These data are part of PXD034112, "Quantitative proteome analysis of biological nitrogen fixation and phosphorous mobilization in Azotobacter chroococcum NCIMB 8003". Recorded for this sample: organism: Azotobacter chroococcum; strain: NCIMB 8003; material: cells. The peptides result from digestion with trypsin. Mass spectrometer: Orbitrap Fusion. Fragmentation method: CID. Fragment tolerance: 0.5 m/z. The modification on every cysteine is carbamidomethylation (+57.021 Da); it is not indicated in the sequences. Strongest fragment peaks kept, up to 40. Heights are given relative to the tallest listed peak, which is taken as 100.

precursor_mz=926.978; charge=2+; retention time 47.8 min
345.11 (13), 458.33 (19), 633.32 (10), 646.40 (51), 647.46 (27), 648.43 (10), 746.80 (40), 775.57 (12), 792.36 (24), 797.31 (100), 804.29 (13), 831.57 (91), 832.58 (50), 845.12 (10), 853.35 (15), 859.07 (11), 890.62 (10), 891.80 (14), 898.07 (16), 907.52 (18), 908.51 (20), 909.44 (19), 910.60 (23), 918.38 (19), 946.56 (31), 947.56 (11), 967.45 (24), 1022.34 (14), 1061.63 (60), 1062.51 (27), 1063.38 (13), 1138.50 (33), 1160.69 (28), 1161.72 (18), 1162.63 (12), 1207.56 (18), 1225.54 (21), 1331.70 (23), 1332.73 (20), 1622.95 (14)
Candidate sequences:
1. FLTCGNVDDGKSTLIGR 99%
Modifications: only the fixed ones
Calculated monoisotopic mass: 1851.9149 Da
Bonds covered: 10 of 16
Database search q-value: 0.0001
Residues the ladder does not order: F1-L2, G5-N6, G10-K11, S12-T13, I15-R17
Fragment matches: 345.11 -> y3; 458.33 -> y4; 646.40 -> y6; 831.57 -> y8; 946.56 -> y9; 1061.63 -> y10; 1160.69 -> y11; 1331.70 -> y13; 746.80 -> y14^2; 797.31 -> y15^2; 792.36 -> b7; 907.52 -> b8; 1022.34 -> b9; 1207.56 -> b11; 647.46 -> y6 M+1; 832.58 -> y8 M+1; 947.56 -> y9 M+1; 1062.51 -> y10 M+1; 1161.72 -> y11 M+1; 1332.73 -> y13 M+1